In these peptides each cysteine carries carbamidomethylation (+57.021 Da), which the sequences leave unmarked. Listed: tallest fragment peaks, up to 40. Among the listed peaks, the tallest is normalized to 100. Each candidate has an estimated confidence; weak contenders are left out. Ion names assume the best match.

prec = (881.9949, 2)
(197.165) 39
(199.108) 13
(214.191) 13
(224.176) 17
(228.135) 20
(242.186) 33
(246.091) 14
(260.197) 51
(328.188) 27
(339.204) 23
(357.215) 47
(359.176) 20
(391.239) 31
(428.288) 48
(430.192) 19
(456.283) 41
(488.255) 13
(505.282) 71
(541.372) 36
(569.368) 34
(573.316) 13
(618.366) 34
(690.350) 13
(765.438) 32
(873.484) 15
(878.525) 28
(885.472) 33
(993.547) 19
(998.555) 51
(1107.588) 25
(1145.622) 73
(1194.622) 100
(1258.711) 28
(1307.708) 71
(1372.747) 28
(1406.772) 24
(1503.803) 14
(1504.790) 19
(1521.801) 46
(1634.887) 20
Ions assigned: {"260.20": "y2 +LK", "391.24": "y3 +M", "505.28": "y4 +N", "618.37": "y5 +I", "765.44": "y6 +F", "878.53": "y7 +L", "993.55": "y8 +D", "1107.59": "y9 +N", "1194.62": "y10 +S", "1307.71": "y11 +L", "1406.77": "y12 +V", "1521.80": "y13 +D", "1634.89": "y14 +L", "242.19": "b2 +KL", "357.22": "b3 +D", "456.28": "b4 +V", "569.37": "b5 +L", "885.47": "b8 +SND", "998.56": "b9 +L", "1145.62": "b10 +F", "573.32": "b10^2+", "1258.71": "b11 +I", "1372.75": "b12 +N", "1503.80": "b13 +M", "488.26": "y4-NH3", "224.18": "b2-H2O", "339.20": "b3-H2O", "214.19": "a2", "428.29": "a4", "541.37": "a5", "873.48": "precursor-NH3^2+", "228.14": "IN internal", "246.09": "NM internal", "328.19": "LDV internal", "359.18": "INM internal", "430.19": "LSND internal"}
Putative peptide: KLDVLSNDLFINMLK
Est. probability: 99%
Other contenders: -
Mods: none
Chemical formula: C80H135N19O23S
Error: +3.0 ppm
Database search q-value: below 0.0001
From protein: Fructose-1,6-bisphosphatase isozyme 2 (732915, Q1HQ57)
Measured neutral mass: 1761.975 Da

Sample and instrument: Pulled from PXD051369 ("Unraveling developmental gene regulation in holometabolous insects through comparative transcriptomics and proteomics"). The sample under study is from Bombyx mori. Sample details: material: whole animal; time: pupa, day 3 post-pupation; stage: pupa. The digesting enzyme was trypsin. Instrument: Orbitrap Exploris 480, HCD.